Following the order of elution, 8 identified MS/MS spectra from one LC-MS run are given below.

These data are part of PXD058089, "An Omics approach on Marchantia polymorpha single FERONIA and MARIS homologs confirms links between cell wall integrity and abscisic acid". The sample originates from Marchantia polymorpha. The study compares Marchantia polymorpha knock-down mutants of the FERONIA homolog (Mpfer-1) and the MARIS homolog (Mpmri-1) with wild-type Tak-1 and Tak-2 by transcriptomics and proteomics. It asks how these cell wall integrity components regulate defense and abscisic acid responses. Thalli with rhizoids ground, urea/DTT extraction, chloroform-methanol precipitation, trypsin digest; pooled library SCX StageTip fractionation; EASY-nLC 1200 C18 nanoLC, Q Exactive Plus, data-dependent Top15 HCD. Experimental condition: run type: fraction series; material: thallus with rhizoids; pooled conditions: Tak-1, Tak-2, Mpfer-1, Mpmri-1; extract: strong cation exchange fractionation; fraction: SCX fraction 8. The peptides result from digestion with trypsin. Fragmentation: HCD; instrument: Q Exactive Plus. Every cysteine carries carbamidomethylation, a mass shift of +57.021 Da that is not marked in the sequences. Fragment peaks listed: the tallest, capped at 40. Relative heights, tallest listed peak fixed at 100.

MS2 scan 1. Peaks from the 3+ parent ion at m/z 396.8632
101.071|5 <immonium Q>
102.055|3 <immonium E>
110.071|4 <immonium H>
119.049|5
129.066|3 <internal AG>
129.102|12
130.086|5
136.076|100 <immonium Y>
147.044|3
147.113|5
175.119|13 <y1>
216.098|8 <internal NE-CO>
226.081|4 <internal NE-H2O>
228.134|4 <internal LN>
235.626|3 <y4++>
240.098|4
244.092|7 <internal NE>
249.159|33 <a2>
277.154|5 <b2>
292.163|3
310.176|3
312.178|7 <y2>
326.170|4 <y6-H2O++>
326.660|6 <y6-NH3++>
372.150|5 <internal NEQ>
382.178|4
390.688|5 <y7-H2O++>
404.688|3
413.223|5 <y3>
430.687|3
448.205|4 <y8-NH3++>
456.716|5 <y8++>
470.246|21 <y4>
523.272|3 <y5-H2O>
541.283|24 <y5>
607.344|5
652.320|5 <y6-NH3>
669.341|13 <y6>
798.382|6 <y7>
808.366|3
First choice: YLNEQAGTHR
Chance of being right: 99%

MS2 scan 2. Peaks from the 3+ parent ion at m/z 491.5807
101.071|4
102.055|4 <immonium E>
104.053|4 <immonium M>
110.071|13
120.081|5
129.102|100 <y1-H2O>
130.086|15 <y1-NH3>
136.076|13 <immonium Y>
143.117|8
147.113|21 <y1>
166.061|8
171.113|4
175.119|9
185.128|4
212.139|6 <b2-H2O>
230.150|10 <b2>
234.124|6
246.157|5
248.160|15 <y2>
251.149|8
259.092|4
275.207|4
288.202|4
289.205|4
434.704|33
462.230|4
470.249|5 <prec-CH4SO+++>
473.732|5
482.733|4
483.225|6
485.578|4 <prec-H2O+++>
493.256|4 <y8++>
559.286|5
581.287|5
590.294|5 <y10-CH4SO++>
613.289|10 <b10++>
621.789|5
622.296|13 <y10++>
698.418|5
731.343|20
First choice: TKEEAM(+15.99)KDYITK
Chance of being right: 90%

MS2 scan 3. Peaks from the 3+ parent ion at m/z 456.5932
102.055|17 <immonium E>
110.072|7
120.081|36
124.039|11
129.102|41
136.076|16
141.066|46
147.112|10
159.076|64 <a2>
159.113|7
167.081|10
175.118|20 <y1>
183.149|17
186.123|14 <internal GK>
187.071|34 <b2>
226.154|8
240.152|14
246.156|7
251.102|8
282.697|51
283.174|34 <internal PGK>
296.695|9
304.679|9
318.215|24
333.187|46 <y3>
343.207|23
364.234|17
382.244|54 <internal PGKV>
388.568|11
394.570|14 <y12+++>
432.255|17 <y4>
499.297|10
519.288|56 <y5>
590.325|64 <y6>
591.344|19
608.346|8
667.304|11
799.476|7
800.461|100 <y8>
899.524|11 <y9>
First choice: GEPGKVPIASVTGR
Chance of being right: 99%

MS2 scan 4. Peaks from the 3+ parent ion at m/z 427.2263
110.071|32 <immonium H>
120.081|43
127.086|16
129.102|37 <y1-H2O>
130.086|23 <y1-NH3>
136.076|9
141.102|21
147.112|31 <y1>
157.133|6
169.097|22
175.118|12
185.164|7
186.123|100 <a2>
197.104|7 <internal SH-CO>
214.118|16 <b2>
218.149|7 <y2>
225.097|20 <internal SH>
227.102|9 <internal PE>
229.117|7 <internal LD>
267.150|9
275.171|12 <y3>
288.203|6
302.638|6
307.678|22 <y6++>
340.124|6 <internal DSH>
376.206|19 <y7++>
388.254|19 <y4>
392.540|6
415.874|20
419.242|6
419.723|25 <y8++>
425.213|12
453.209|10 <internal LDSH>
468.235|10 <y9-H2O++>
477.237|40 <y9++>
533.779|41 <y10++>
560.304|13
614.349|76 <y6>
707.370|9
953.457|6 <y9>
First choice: NVLDSHPELGAK
Chance of being right: 99%

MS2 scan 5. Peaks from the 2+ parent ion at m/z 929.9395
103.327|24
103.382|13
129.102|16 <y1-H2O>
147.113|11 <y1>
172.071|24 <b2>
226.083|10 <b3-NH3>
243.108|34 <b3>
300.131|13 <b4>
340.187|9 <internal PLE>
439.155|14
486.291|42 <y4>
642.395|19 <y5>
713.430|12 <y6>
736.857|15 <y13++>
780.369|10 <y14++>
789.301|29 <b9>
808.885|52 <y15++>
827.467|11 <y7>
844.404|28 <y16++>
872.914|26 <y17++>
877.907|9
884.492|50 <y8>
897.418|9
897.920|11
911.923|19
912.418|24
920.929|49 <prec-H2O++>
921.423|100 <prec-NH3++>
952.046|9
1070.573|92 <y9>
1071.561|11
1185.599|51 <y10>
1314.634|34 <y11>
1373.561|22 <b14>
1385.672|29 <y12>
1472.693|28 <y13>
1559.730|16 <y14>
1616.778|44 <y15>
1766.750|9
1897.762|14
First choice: NGAGSSAEDWGNARPLEK
Chance of being right: 99%

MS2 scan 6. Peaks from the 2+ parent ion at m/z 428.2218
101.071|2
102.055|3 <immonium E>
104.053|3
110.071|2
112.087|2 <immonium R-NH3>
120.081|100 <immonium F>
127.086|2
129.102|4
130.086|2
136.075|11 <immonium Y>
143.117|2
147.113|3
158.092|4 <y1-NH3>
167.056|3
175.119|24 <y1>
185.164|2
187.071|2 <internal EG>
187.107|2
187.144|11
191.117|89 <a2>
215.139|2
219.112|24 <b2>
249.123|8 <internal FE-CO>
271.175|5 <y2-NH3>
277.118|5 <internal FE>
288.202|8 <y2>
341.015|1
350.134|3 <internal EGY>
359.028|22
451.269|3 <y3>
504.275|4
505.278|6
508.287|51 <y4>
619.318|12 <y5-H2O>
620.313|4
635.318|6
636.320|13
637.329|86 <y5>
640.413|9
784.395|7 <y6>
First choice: AFEGYLR
Chance of being right: 99%

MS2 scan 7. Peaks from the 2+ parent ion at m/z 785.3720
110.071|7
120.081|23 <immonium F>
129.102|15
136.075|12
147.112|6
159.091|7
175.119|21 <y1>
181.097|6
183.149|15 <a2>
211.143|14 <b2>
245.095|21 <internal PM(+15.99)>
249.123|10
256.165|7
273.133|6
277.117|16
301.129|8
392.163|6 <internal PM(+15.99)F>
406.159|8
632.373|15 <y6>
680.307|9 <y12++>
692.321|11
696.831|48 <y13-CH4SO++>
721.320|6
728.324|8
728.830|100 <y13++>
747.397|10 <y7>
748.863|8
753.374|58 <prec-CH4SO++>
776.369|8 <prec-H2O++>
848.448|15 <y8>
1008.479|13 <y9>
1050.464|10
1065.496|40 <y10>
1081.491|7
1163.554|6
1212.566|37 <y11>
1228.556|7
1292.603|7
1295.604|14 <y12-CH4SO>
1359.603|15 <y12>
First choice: LPM(+15.99)FGCTDSASVLR
Chance of being right: 99%

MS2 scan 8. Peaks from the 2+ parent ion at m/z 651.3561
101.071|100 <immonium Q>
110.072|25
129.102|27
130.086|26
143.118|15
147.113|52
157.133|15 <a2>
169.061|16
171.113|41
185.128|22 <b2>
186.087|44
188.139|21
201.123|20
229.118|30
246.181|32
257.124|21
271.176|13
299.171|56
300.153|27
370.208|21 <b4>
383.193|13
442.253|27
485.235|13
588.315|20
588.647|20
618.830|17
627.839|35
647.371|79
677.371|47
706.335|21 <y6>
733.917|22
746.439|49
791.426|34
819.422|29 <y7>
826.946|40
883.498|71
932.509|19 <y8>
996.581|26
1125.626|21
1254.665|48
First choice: LAGQLLSDLTDR
Chance of being right: 90%
Further peaks fit a co-eluting peptide: LGQADLVEEIHVGSGSIVK, 3+, precursor 651.02. Ions: 147.113 (y1), 171.113 (b2), 246.181 (y2), 299.171 (b3), 485.235 (b5), 647.371 (y7), 746.439 (y8), 883.498 (y9), 996.581 (y10), 1125.626 (y11), 1254.665 (y12)